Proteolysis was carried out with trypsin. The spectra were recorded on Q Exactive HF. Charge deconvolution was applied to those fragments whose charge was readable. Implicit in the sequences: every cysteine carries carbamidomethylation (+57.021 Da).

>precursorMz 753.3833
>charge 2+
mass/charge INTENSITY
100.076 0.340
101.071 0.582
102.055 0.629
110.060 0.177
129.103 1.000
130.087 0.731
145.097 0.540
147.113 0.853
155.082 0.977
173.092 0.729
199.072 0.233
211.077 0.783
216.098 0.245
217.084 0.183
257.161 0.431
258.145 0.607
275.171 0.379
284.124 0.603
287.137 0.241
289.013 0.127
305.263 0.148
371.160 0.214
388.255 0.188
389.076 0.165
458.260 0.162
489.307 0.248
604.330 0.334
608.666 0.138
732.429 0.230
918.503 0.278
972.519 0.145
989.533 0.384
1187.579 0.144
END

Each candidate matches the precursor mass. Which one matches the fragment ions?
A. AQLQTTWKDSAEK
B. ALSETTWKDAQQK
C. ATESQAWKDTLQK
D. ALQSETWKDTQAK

ATESQAWKDTLQK, listed as C. Tally of matched b and y ions: 1 for A, 2 for B, 9 for C and 1 for D.

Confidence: 99%
Annotation: 129.103 (y1-H2O), 155.082 (b2-H2O), 147.113 (y1), 130.087 (y1-NH3), 173.092 (b2), 102.055 (immonium E), 258.145 (y2-NH3), 284.124 (b3-H2O), 101.071 (immonium Q), 145.097 (a2), 257.161 (y2-H2O), 989.533 (y8), 275.171 (y2), 604.330 (y5), 918.503 (y7), 489.307 (y4), 216.098 (int. SQ), 287.137 (int. SQA), 199.072 (int. ES-H2O), 732.429 (y6), 371.160 (b4-H2O), 388.255 (y3), 217.084 (int. ES), 458.260 (int. KDTL), 972.519 (y8-NH3)